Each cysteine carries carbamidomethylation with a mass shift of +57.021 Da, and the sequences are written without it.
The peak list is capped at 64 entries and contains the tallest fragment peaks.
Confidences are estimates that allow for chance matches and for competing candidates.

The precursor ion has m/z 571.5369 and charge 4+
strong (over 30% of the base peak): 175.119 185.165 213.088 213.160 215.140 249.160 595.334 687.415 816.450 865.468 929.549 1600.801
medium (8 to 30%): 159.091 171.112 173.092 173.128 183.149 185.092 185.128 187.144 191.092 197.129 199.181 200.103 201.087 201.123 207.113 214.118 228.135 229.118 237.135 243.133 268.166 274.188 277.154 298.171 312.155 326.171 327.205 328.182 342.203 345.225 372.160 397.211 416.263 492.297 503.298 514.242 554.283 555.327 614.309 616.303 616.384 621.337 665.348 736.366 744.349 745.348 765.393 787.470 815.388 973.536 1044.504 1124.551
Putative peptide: (-17.03)-QISATAQALAEHFAEHPHVSR
Assignment confidence: probable, 90%
Other contenders: none
Formula: C100H151N31O31; Calculated mass: 2282.1192 Da; Error: -0.3 ppm; Explained intensity: 17%; Cleavages seen: 5 of 20; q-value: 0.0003; Order taken from the database: Q1-S3, A4-Q7, L9-H16, P17-S20
Matched peaks: 175.119 = y1; 595.334 = y5; 1600.801 = y14; 197.129 = a2; 298.171 = y5^2; 765.393 = y13^2; 736.366 = b8-H2O; 312.155 = b3; 207.113 = b2-H2O

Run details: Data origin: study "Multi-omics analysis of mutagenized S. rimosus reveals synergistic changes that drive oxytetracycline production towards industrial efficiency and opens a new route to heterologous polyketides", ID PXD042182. Sample organism: Streptomyces rimosus subsp. rimosus. Conditions of this sample: material: cells. Enzyme used for proteolysis: trypsin. The mass spectrometer used for acquisition was Q Exactive HF. Fragments with a clear isotope pattern were recalculated as singly charged ions.